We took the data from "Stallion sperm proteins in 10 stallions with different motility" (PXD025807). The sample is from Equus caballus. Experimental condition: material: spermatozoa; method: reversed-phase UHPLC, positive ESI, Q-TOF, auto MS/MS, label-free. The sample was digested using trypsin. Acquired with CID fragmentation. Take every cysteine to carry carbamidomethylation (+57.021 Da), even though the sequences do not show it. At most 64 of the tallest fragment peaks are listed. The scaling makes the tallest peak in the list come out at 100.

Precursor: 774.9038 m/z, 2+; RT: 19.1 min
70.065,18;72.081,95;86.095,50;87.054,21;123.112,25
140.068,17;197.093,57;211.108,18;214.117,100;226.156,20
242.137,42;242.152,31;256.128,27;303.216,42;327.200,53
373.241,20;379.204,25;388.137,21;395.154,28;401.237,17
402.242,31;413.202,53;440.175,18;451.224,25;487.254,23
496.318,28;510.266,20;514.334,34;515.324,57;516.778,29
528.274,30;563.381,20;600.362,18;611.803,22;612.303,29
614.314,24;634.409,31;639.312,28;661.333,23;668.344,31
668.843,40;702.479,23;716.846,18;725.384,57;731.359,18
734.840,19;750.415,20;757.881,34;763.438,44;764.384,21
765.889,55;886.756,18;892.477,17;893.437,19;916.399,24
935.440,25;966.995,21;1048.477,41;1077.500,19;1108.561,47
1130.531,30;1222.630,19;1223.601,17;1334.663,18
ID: VNLNSEEEALFRK
Conf.: 99%
Alternatives: n/a
Modifications: none
Molecular formula: C67H109N19O23
Calculated monoisotopic mass: 1547.7944 Da
Precursor error: -0.9 ppm
Matched intensity: 42%
Cleavages seen: 8 of 12
Source protein: L-lactate dehydrogenase (LDHC, A0A5F5PIH4)
Species: Equus caballus
Neutral mass: 1547.793 Da
Ions assigned: 303.216 y2 | 634.409 y5 | 763.438 y6 | 892.477 y7 | 1108.561 y9 | 611.803 y10^2+ | 668.344 y11^2+ | 214.117 b2 | 327.200 b3 | 528.274 b5 | 716.846 y12-17^2+ | 197.093 b2-17 | 510.266 b5-18 | 639.312 b6-18 | 765.889 prec-18^2+ | 72.081 imm. V | 86.095 imm. L/I | 87.054 imm. N | 612.303 y10^2+ M+1 | 668.843 y11^2+ M+1